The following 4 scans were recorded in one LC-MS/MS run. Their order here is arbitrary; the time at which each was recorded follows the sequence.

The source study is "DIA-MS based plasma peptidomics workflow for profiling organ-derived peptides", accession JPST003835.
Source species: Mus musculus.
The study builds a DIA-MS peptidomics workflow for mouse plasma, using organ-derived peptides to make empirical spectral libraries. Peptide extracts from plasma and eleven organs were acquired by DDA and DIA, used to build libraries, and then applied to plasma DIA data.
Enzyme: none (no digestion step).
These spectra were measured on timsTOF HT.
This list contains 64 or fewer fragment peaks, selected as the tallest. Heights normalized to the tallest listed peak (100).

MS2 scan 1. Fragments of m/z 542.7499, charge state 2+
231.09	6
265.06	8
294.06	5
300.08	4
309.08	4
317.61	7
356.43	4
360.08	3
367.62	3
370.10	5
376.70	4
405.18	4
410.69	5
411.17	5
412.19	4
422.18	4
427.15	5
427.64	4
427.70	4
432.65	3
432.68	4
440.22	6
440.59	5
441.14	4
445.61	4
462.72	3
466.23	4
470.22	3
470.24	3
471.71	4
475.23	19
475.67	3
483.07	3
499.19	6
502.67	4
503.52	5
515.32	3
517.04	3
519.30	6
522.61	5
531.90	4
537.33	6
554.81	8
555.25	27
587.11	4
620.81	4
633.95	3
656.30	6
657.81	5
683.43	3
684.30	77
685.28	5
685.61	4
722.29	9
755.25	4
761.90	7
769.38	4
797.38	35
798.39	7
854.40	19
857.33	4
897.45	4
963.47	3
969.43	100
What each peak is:
231.09 y2 +DP
440.22 b4
555.25 b5 +D
684.30 b6 +E
797.38 b7 +I
854.40 b8 +G
427.70 b8 2+
969.43 b9 +D
656.30 a6
769.38 a7
Ranked matches:
1. RGPEDEIGDP [0.99]
Recorded at 12.4 min

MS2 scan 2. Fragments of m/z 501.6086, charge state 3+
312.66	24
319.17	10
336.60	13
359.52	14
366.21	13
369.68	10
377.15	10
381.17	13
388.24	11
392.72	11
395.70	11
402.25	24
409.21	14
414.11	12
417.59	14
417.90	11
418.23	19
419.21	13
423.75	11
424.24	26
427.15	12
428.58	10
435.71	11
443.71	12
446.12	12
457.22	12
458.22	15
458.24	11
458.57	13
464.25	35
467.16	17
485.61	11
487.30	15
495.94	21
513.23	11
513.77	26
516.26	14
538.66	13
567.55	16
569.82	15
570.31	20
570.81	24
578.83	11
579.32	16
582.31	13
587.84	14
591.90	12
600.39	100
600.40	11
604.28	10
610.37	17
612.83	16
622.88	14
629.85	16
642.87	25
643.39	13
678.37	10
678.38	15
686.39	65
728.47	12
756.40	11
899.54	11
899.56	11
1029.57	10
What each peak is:
402.25 y3 +NRL
600.39 y5 +VV
728.47 y6 +K
899.54 y8 +GN
578.83 y10 2+ +QE
642.87 y11 2+ +K
686.39 y12 2+ +S
604.28 b5
569.82 y10-H2O 2+
570.31 y10-NH3 2+
457.22 b4-H2O
443.71 b8-NH3 2+
495.94 precursor-NH3 3+
570.81 y10-NH3 2+ 13C
Ranked matches:
1. MSKQEGNKVVNRL [0.99]
Recorded at 8.4 min

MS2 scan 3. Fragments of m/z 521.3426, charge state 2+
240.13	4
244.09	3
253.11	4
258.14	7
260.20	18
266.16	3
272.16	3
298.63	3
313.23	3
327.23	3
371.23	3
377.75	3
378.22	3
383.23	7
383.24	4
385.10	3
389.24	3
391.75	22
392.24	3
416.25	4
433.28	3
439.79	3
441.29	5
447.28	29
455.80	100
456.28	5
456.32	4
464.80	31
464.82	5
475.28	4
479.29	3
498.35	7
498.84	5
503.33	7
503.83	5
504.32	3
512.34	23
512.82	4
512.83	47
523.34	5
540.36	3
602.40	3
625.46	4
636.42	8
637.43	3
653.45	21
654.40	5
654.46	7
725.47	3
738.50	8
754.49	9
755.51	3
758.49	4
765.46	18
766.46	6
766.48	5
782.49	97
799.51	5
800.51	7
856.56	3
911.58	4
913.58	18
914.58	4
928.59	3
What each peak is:
260.20 y2 +KL
389.24 y3 +E
856.56 y7
913.58 y8 +G
441.29 b4
540.36 b5 +V
653.45 b6 +L
327.23 b6 2+
782.49 b7 +E
391.75 b7 2+
455.80 b8 2+ +K
371.23 y3-H2O
523.34 b5-NH3
636.42 b6-NH3
765.46 b7-NH3
383.23 b7-NH3 2+
447.28 b8-NH3 2+
754.49 a7
512.34 precursor-H2O 2+
512.83 precursor-NH3 2+
Ranked matches:
1. KGVRVLEKL [0.99]
Recorded at 13.9 min

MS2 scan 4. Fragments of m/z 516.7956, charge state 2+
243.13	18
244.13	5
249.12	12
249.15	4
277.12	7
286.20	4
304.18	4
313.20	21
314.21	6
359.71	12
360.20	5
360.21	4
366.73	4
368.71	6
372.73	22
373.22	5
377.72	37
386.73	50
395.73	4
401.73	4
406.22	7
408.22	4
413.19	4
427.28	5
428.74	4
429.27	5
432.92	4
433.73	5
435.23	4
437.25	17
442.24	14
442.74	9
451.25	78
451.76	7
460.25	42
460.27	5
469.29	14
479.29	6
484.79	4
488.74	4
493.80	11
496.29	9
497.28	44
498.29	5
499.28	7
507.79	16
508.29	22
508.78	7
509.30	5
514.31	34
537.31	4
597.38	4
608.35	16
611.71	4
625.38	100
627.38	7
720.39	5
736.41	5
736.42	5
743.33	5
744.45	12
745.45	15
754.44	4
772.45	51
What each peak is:
408.22 y3 +FEL
720.39 y6 +PSK
313.20 b3 +RGV
497.28 b5 +PS
249.15 b5 2+
625.38 b6 +K
772.45 b7 +F
386.73 b7 2+
451.25 b8 2+ +E
243.13 y2-H2O
608.35 b6-NH3
304.18 b6-H2O 2+
754.44 b7-H2O
377.72 b7-H2O 2+
442.24 b8-H2O 2+
442.74 b8-NH3 2+
469.29 a5
597.38 a6
744.45 a7
507.79 precursor-H2O 2+
508.29 precursor-NH3 2+
249.12 int. FE-CO
277.12 int. FE
460.25 int. PSKF
Ranked matches:
1. RGVPSKFEL [0.95]
Recorded at 20.1 min